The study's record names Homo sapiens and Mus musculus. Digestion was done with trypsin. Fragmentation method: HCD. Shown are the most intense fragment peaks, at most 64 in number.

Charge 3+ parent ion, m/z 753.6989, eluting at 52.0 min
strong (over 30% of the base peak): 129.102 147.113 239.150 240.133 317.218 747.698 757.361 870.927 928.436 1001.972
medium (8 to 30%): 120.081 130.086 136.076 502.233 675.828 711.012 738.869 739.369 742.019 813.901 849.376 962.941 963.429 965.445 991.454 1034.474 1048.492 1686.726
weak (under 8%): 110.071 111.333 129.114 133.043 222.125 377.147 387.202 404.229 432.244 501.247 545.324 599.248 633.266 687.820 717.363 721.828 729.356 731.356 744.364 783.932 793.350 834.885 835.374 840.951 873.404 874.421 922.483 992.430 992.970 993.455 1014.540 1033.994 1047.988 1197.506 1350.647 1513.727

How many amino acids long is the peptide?
18 amino acid residues.

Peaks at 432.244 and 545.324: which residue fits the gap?
Gap 113.080: leucine or isoleucine (L/I), residue mass 113.084.

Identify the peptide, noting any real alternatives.
* QKFDNLYC(+57.02)C(+57.02)RESILDGLK, near certain

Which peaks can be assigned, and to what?
747.698: p-H2O 3+; 1001.972: y16 2+; 129.102: y1-H2O; 870.927: y14 2+; 239.150: b2-H2O; 757.361: y12 2+; 147.113: y1; 928.436: y15 2+; 317.218: y3; 240.133: b2-NH3; 130.086: y1-NH3; 813.901: y13 2+; 962.941: b15-H2O 2+; 963.429: b15-NH3 2+; 502.233: b4-NH3; 711.012: y17 3+; 675.828: y11 2+; 991.454: b16-H2O 2+; 120.081: Imm-F; 136.076: Imm-Y; 1048.492: b17-H2O 2+ isotope; 849.376: b13-NH3 2+; 432.244: y4; 993.455: y16-NH3 2+; 387.202: b3-NH3; 501.247: b4-H2O; 992.970: y16-H2O 2+; 729.356: b6-NH3; 1047.988: b17-H2O 2+; 1350.647: y11; 404.229: b3; 377.147: FDN internal; 545.324: y5; 133.043: Imm-C(cam); 129.114: Imm-R